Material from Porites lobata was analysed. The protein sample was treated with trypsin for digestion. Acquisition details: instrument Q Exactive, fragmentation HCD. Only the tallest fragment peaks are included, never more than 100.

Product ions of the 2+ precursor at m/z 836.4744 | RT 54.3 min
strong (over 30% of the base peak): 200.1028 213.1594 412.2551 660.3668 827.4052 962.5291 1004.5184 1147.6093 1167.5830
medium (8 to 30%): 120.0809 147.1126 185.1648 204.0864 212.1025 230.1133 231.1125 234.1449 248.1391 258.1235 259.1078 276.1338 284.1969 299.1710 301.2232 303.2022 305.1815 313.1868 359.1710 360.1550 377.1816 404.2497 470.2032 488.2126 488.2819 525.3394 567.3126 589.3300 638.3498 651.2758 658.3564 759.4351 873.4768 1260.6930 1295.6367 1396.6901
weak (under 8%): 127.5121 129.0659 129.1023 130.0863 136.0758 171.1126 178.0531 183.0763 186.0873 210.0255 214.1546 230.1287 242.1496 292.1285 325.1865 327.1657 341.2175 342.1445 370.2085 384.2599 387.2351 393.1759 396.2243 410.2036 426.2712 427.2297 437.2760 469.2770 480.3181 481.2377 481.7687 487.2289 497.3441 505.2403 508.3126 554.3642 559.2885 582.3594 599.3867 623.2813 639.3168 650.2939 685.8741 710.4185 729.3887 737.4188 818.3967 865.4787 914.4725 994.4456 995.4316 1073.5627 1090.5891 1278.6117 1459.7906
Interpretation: LVAQIGQPGAVAYVASK
Conf.: very high
Formula: C76H126N20O22; Monoisotopic mass: 1670.9356 Da; Mass error: -0.8 ppm; Cleavages seen: 14 of 16; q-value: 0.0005; Precursor neutral mass: 1670.934 Da; Residues whose order the peaks leave open: L1-V2, G9-A10
Fragment ions: 962.5291 y10, 1147.6093 y12, 213.1594 b2, 412.2551 b4, 185.1648 a2, 299.1710 VAQ internal, 1260.6930 y13, 305.1815 y3, 313.1868 AQI internal, 525.3394 b5, 147.1126 y1, 284.1969 b3, 638.3498 y6, 234.1449 y2, 404.2497 y4, 567.3126 y5, 325.1865 PGAV internal, 129.1023 y1-H2O, 1073.5627 y11-NH3, 242.1496 AVA internal, 497.3441 a5, 384.2599 a4, 559.2885 PGAVAY internal, 396.2243 IGQP internal, 710.4185 b7, 130.0863 y1-NH3, 737.4188 y7, 508.3126 b5-NH3, 136.0758 immonium Y, 865.4787 y9, 481.7687 y10++, 582.3594 b6, 1090.5891 y11, 1459.7906 y15, 370.2085 AQIG internal, 685.8741 y14-H2O++, 554.3642 a6, 427.2297 QIGQ internal